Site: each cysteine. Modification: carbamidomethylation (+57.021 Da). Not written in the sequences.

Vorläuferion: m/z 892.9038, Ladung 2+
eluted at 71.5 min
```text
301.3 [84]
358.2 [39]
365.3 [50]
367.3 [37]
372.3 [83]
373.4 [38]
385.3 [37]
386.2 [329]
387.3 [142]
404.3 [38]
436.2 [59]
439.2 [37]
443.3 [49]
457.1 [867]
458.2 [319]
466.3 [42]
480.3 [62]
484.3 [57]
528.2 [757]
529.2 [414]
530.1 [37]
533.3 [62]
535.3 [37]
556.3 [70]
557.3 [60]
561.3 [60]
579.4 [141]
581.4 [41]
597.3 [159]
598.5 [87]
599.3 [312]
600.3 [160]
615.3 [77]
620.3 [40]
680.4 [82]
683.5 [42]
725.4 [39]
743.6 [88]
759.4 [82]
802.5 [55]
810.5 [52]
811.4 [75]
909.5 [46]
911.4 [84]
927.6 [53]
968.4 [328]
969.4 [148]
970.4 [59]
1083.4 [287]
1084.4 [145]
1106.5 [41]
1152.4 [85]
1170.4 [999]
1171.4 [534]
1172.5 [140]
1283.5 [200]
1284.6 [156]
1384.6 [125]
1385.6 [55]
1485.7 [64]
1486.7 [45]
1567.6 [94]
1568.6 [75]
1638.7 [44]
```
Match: VTVTTISDGACM[Oxidation]EGEAK, probability 0.99
Modifications: oxidation on M12
Formula: C71H121N19O30S2
Bonds covered: 12 of 16
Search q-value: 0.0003
Order not fixed by the main ion series: V1-V3, A10-C11, G14-E15
What each peak is: y4 404.3, y5 533.3, y6 680.4, y8 911.4, y9 968.4, y10 1083.4, y11 1170.4, y12 1283.5, y13 1384.6, y14 1485.7, y14++ 743.6, b6 615.3, b15 1567.6, b16 1638.7, y4-H2O 386.2, y11-H2O 1152.4, b5-H2O 484.3, b6-H2O 597.3, b10-H2O 927.6, y9 iso1 969.4, y10 iso1 1084.4, y11 iso1 1171.4, y12 iso1 1284.6, y13 iso1 1385.6, y14 iso1 1486.7, b15 iso1 1568.6

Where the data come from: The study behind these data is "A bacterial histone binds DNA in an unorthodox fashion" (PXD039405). The digestion used trypsin. Fragmentation type: CID. Fragment masses are of low resolution, good to about 0.5 m/z.